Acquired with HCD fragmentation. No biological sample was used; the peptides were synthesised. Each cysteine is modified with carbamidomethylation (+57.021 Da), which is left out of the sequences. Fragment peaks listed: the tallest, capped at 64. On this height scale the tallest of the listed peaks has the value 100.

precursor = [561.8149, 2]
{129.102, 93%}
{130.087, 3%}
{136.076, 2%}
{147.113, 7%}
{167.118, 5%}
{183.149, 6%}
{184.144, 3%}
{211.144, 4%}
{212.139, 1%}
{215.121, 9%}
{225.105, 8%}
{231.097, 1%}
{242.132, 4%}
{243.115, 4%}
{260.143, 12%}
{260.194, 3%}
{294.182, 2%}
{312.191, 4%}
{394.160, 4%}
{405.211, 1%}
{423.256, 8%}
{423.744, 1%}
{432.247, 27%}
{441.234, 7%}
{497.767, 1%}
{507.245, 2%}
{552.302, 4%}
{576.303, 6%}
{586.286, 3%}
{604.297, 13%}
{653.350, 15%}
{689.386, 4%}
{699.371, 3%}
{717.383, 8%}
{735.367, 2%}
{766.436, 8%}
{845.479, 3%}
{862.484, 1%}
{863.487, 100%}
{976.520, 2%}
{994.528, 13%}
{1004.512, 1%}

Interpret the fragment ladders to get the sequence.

A precursor at m/z 561.8149 with charge 2+ means a neutral mass of 1121.615 Da.

y series | from C-terminus | start H2O + H+ (19.018):
y1 147.113: +128.095 = K
y2 260.194: +113.081 = L/I
y3 423.256: +163.062 = Y
y4 552.302: +129.046 = E
y5 653.350: +101.048 = T
y6 766.436: +113.086 = L/I
y7 863.487: +97.051 = P
y8 994.528: +131.041 = M
What is left from the last y ion to MH+: 128.09 = K

b fragments, read from the N-terminus, starting with one proton (1.007):
b2 260.143: +259.136 = a gap (could be K + M, in either order)
b(n) 976.520: +716.377 = a gap, not read here
Delta (MH+ - H2O - last b): 128.09 = K

Match: KMPLTEYLK, calculated mass 1121.615 Da. The steps do not tell L from I, so the letters chosen there are not shown by the ladders.

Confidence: confident
Assignments: 147.113 -> y1, 260.194 -> y2, 423.256 -> y3, 552.302 -> y4, 653.350 -> y5, 766.436 -> y6, 863.487 -> y7, 432.247 -> y7++, 994.528 -> y8, 497.767 -> y8++, 260.143 -> b2, 976.520 -> b8, 129.102 -> y1-H2O, 130.087 -> y1-NH3, 845.479 -> y7-H2O, 242.132 -> b2-H2O, 243.115 -> b2-NH3, 183.149 -> internal PL-CO, 211.144 -> internal PL, 231.097 -> internal TE, 294.182 -> internal PLT-H2O, 312.191 -> internal PLT, 394.160 -> internal TEY, 441.234 -> internal PLTE, 507.245 -> internal LTEY, 604.297 -> internal PLTEY, 717.383 -> internal PLTEYL, 136.076 -> Y immonium